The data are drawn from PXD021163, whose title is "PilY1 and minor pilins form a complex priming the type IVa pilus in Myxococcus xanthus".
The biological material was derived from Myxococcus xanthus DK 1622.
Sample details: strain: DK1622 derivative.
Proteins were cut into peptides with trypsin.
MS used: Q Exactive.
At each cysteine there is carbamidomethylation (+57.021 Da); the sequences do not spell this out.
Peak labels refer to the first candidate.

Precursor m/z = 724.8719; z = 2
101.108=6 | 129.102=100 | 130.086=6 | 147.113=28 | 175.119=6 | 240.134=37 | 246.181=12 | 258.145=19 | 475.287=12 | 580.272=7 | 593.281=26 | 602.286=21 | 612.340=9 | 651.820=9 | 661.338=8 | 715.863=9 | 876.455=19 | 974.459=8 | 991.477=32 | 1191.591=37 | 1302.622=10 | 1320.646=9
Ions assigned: 147.113 [y(1)], 246.181 [y(2)], 475.287 [y(5)], 612.340 [y(6)], 876.455 [y(8)], 991.477 [y(9)], 1191.591 [y(11)], 1320.646 [y(12)], 258.145 [b(2)], 974.459 [b(8)], 602.286 [b(11) 2+], 1302.622 [b(12)], 651.820 [b(12) 2+], 129.102 [y(1)-H2O], 130.086 [y(1)-NH3], 240.134 [b(2)-H2O], 593.281 [b(11)-H2O 2+], 101.108 [a(1)], 715.863 [precursor-H2O 2+]
Proposed peptide: KETVDTYHGTAVK
Confidence: secure
Modified residues: none
Chemical formula: C63H101N17O22
Calculated monoisotopic mass: 1447.7307 Da
Matched intensity: 95%
Source protein: prolyl oligopeptidase (MXAN_3129, Q1D7P1)